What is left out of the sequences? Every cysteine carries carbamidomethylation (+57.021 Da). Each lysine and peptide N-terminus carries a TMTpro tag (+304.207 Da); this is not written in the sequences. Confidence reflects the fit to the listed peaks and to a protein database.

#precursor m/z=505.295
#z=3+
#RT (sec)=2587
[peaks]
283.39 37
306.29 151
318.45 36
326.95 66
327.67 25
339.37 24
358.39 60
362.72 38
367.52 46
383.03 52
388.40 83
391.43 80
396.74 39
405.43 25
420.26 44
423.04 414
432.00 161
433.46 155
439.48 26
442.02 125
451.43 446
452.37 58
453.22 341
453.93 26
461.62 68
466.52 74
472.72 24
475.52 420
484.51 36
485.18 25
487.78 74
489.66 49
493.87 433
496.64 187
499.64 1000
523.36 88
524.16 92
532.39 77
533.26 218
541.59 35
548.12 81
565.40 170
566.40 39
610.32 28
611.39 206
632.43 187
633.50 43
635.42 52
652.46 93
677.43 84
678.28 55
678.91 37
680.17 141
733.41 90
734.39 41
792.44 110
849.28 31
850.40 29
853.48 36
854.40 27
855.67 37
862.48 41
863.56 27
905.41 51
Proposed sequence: DIVTESNK [99%]
Chemical formula: C53[13C]14H114N12[15N]4O22
From protein: Protein VAC14 homolog (VAC14, Q08AM6)
Protein positions: 163-170
Taxon: Homo sapiens
Precursor neutral mass: 1512.863 Da
Residues whose order the peaks leave open: none
Peak assignments: 451.43 [y1 +K] | 565.40 [y2 +N] | 652.46 [y3 +S] | 391.43 [y4^2+ +E] | 442.02 [y5^2+ +T] | 548.12 [y7^2+ +IV] | 420.26 [b1 +D] | 533.26 [b2 +I] | 632.43 [b3 +V] | 733.41 [b4 +T] | 862.48 [b5 +E] | 432.00 [b5^2+] | 475.52 [b6^2+ +S] | 635.42 [y3-NH3] | 423.04 [b5-H2O^2+] | 523.36 [b7-H2O^2+] | 499.64 [parent-H2O^3+] | 452.37 [y1 13C] | 566.40 [y2 13C] | 633.50 [b3 13C] | 734.39 [b4 13C] | 863.56 [b5 13C]

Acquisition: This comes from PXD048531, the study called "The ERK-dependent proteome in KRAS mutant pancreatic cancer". This one is from Homo sapiens. Conditions of this sample: material: cultured cells; health: pancreatic ductal adenocarcinoma (KRAS mutant); extract: total peptides (global proteome); multiplexed conditions: SCH772984 1 uM vs vehicle (DMSO), 1 h and 24 h; fraction: 16. The protein sample was treated with trypsin for digestion. Fragmentation by CID; spectra measured on Orbitrap Fusion Lumos. MS2 resolution: low (0.5 m/z tolerance).